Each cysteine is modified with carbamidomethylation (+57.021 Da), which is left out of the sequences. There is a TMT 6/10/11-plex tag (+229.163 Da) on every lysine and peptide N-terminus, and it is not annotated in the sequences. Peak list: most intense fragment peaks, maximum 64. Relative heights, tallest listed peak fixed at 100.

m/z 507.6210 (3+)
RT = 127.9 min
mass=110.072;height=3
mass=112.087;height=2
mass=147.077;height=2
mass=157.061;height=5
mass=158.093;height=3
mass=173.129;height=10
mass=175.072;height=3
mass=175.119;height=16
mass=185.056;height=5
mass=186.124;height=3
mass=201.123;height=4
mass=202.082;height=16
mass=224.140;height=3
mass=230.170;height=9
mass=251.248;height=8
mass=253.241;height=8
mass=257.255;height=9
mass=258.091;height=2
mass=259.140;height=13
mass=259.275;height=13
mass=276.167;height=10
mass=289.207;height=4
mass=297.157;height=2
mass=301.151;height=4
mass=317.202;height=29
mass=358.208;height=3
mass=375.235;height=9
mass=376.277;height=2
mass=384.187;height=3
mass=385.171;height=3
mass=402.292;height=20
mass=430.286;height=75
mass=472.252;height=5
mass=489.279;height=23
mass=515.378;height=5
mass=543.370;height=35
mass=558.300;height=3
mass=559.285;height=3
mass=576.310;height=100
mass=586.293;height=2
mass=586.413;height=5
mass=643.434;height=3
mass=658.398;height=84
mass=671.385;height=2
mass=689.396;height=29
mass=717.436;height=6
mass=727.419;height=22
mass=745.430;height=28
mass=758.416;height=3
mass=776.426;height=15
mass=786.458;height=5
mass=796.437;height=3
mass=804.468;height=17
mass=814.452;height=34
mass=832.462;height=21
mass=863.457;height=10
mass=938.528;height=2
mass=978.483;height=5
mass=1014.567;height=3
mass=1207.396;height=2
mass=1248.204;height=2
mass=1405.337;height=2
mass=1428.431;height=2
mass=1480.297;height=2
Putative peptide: SILDSSLSNVTR
Confidence in the match: confident
Other candidates: -
Mods: only the fixed ones; Calculated monoisotopic mass: 1519.8409 Da; Mass error: +0.2 ppm; Explained intensity: 88%; Cleavages seen: 11 of 11; Order taken from the database: none
Assignments: imm. R-NH3 (112.087) | internal-SS-CO (147.077) | internal-SS-H2O (157.061) | y1-NH3 (158.093) | internal-SL-CO (173.129) | internal-SS (175.072) | y1 (175.119) | internal-SL (201.123) | internal-SN (202.082) | cleaved tag (230.170) | y2-NH3 (259.140) | y2 (276.167) | a1 (289.207) | internal-SNV (301.151) | b1 (317.202) | y3-NH3 (358.208) | y3 (375.235) | a2 (402.292) | b2 (430.286) | y4-NH3 (472.252) | y4 (489.279) | a3 (515.378) | b3 (543.370) | y5-H2O (558.300) | y5-NH3 (559.285) | y5 (576.310) | b4 (658.398) | y6-H2O (671.385) | y6 (689.396) | a5 (717.436) | b5-H2O (727.419) | b5 (745.430) | y7-H2O (758.416) | y7 (776.426) | a6 (804.468) | b6-H2O (814.452) | b6 (832.462) | y8 (863.457) | y9 (978.483) | b8-H2O (1014.567)

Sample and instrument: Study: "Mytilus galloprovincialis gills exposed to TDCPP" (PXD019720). The analysed material came from Mytilus galloprovincialis. Recorded for this sample: run type: fraction series; material: gills; mixed conditions: control, solvent control (acetone) and TDCPP 10 µg/L at 7 and 28 days; extract: high pH reversed-phase peptide fraction; fraction: fraction 5. Enzyme: trypsin. Data acquired on LTQ Orbitrap Elite.